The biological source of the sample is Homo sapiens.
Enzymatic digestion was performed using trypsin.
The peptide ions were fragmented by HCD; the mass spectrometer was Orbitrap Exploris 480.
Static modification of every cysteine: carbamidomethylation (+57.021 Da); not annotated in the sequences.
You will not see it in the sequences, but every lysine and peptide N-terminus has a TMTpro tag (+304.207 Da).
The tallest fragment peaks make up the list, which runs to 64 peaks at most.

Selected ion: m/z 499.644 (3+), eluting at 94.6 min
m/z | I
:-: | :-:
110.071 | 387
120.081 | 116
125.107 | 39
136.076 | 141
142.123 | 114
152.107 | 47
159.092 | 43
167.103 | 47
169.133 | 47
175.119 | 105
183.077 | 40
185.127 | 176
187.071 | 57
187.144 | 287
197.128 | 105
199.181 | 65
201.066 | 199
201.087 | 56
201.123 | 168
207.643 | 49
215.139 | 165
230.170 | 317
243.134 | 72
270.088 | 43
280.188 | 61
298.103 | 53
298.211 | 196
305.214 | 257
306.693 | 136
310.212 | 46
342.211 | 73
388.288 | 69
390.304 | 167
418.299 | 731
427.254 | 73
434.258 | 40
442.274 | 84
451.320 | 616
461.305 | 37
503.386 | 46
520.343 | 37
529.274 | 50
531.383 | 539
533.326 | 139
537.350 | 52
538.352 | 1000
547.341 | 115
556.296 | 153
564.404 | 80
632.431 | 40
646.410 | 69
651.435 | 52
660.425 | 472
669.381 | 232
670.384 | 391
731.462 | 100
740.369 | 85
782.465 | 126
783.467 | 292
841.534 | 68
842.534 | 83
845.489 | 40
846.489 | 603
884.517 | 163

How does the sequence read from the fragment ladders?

A neutral mass of 1495.910 Da follows from the precursor at m/z 499.644 with charge 3+.

y series, C-terminal end first, starting from the mass of water plus a proton (19.018):
y1 451.320: +432.302 = K(+304.21)
y2 538.352: +87.032 = S
y3 651.435: +113.083 = L/I
Interval from the last y ion to the full peptide (MH+): 845.48 = an unresolved gap

Stepping through the b ions from the N-terminus, beginning from a proton (1.007):
b1 418.299: +417.292 = L/I with the terminal +304.21
b2 531.383: +113.084 = L/I
b3 660.425: +129.042 = E
b4 731.462: +71.037 = A
b5 846.489: +115.027 = D
From the end of the b ladder to the whole peptide (MH+, less water): 632.42 = an unresolved gap

The matched sequence, LIEADISK, has a theoretical mass of 1495.911 Da. The masses do not tell L from I, so that choice is not read from the ladders.

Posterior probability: 0.99
Ion assignments: 451.320: y1 | 538.352: y2 | 651.435: y3 | 418.299: b1 | 531.383: b2 | 660.425: b3 | 731.462: b4 | 846.489: b5 | 520.343: y2-H2O | 390.304: a1 | 503.386: a2 | 632.431: a3 | 183.077: internal EA-H2O | 187.071: internal AD | 201.087: internal EA | 201.123: internal IS | 215.139: internal IE-CO | 243.134: internal IE | 305.214: intact tag